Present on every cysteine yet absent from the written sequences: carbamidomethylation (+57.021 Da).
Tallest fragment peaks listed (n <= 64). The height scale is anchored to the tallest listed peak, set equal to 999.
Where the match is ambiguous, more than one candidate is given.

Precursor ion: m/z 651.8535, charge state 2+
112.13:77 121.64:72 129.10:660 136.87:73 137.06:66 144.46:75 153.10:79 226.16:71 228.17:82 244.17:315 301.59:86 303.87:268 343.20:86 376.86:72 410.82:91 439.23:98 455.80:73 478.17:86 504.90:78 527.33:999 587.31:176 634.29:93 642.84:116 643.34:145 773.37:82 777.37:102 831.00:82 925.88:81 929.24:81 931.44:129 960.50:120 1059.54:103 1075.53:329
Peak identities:
m/z 129.10: y1-H2O
m/z 226.16: y2-H2O
m/z 228.17: b2
m/z 244.17: y2
m/z 343.20: b3
m/z 439.23: b5-H2O
m/z 642.84: precursor-H2O 2+
m/z 643.34: precursor-NH3 2+
m/z 773.37: b9
m/z 931.44: b11
m/z 960.50: y11
m/z 1059.54: b12
m/z 1075.53: y12
Plausible peptides:
1. KVDGGGTSAASKPK: 0.90
Modifications: none
Calculated monoisotopic mass: 1301.6939 Da
Mass error: -1.1 ppm
Explained intensity: 45%
Bond coverage: 5 of 13
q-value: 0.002
Taxon: Homo sapiens

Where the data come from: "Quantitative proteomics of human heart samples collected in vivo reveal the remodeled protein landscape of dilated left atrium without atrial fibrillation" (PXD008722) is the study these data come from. This one is from Homo sapiens. Sample conditions: material: right atrium biopsy; clinical group: mitral valve regurgitation; fraction: 4. The enzyme used for digestion was trypsin. Instrument: Q Exactive (fragmentation by HCD).